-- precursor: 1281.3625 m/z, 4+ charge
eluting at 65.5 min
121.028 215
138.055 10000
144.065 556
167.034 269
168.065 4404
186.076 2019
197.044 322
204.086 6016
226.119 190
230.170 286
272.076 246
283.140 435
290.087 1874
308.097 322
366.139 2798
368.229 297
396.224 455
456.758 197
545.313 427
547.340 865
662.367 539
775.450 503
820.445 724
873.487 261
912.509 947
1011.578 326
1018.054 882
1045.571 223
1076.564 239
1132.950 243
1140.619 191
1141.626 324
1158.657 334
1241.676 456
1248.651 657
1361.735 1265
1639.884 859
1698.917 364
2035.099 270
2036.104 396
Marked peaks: none
Ranking: none found
Measured neutral mass: 5121.421 Da

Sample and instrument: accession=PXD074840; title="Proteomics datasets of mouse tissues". The sample material stems from Mus musculus. Tissue lysis in RIPA, acetone precipitation, trypsin digestion, TMT11plex labelling, ZIC-HILIC glycopeptide enrichment; Vanquish Neo nanoLC, Orbitrap Exploris 240, DDA stepped HCD. Protease for the digest: trypsin. The spectra come from Orbitrap Exploris 240, and fragmentation was by HCD.